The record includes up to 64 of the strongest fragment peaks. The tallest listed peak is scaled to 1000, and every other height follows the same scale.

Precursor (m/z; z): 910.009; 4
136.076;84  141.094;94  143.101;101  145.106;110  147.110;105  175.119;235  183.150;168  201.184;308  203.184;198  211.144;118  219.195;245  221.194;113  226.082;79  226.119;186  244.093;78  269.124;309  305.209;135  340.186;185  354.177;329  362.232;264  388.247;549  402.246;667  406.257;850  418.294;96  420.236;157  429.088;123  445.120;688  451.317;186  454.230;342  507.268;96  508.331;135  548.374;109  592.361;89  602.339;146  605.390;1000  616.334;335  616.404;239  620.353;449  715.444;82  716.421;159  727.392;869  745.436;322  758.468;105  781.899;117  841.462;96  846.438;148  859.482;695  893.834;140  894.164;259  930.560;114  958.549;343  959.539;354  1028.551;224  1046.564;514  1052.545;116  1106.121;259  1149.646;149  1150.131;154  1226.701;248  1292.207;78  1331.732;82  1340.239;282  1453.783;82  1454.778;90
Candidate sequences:
  (itraq8)-TPLENVPGNLSPIK(itraq8)DPDRLLQDVDINR [strong, 90%]
Mods: an iTRAQ 8-plex tag on the N-terminus and an iTRAQ 8-plex tag on K14; Elemental formula: C145[13C]14H266N44[15N]2O50; Calculated mass: 3636.0096 Da; Intensity explained: 50%; Cleavages seen: 12 of 26; Protein match: Neurobeachin (Nbea, A0A8I6AP41); Measured neutral mass: 3636.007 Da
Peak assignments:
y12++: 727.392
b1: 406.257
b5: 859.482
y3: 402.246
b6 isotope: 959.539
b6: 958.549
internal PLEN: 454.230
y5: 616.334
b4: 745.436
internal PGN: 269.124
y21++: 1340.239
y16++: 1106.121
y21+++ isotope: 894.164
b9: 1226.701
b3: 616.404
y1: 175.119
internal PLE: 340.186
y17++ isotope: 1150.131
y17++: 1149.646
y21+++: 893.834
tag ion: 305.209
a6: 930.560
internal PIK(itraq8)D: 758.468
b5-H2O: 841.462
y12 isotope: 1454.778
y21-NH3++: 1331.732
y12: 1453.783

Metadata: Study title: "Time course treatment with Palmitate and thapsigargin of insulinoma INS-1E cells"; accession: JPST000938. The sample derives from Rattus rattus. The sample: material: INS-1E insulinoma cells; strain: INS-1E. Protease: trypsin. The peptide ions were fragmented by HCD; the mass spectrometer was LTQ Orbitrap Velos.